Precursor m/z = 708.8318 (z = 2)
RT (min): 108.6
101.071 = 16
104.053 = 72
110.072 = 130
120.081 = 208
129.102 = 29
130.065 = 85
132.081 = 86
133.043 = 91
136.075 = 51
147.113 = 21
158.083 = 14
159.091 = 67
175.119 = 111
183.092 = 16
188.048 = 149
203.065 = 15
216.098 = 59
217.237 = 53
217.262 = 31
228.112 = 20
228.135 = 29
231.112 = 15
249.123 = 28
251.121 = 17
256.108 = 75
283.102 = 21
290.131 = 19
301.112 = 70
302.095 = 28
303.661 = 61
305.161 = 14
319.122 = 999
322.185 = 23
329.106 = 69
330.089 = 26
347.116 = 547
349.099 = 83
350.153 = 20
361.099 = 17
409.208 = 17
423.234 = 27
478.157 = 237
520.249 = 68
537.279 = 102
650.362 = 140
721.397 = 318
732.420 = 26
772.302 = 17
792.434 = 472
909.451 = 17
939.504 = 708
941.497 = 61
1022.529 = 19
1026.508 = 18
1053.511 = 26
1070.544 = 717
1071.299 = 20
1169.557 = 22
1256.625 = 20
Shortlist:
1. C[Carbamidomethyl]WMFAALNTFR (firm, 99%)
Modifications: carbamidomethylation on C1
Elemental formula: C65H93N17O15S2
Calculated monoisotopic mass: 1415.6478 Da
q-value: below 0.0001
Species: Streptococcus mutans
Matched peaks: y1 at 175.119 | y2 at 322.185 | y3 at 423.234 | y4 at 537.279 | y5 at 650.362 | y6 at 721.397 | y7 at 792.434 | y8 at 939.504 | y9 at 1070.544 | y10 at 1256.625 | b2 at 347.116 | b3 at 478.157 | y2-NH3 at 305.161 | y4-NH3 at 520.249 | y9-NH3 at 1053.511 | b2-H2O at 329.106 | a1 at 133.043 | a2 at 319.122 | int(NT) at 216.098 | int(LN) at 228.135 | int(TF-H2O) at 231.112 | int(TF) at 249.123 | int(MFA) at 350.153 | Imm-M at 104.053 | Imm-F at 120.081 | Imm-W at 159.091

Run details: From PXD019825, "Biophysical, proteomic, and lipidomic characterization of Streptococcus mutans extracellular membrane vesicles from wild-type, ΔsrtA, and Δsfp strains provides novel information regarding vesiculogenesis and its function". Derived from Streptococcus mutans serotype C. The sample: material: cytoplasmic membrane; medium: Terleckyj defined medium; genotype: wild type. The protease here was trypsin. The instrument used was Q Exactive HF.